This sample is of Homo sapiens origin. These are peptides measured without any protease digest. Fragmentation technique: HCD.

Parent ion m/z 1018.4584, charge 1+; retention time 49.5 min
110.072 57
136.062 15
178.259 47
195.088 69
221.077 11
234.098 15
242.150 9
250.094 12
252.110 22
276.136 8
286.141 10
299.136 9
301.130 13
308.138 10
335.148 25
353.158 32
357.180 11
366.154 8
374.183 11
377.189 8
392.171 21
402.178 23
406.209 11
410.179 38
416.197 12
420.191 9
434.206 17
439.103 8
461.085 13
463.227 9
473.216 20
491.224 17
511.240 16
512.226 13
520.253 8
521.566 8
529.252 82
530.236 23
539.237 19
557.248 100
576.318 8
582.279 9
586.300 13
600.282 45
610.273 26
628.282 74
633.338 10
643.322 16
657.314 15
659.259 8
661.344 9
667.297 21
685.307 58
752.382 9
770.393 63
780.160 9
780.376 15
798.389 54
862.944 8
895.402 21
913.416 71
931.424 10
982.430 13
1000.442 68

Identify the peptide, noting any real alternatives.
HGGTGFAGIDS
Estimated confidence: 99%
Competing matches: none found

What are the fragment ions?
557.248 → b6
529.252 → a6
628.282 → b7
913.416 → b10
195.088 → b2
1000.442 → precursor-H2O
770.393 → a9
685.307 → b8
110.072 → Imm-H
798.389 → b9
410.179 → b5
353.158 → b4
610.273 → b7-H2O
252.110 → b3
667.297 → b8-H2O
392.171 → b5-H2O
895.402 → b10-H2O
539.237 → b6-H2O
657.314 → a8
780.376 → b9-H2O
221.077 → y2
357.180 → AGID internal
286.141 → GID internal
242.150 → AGI internal
276.136 → GFA internal

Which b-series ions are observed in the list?
b2, b3, b4, b5, b6, b7, b8, b9 and b10.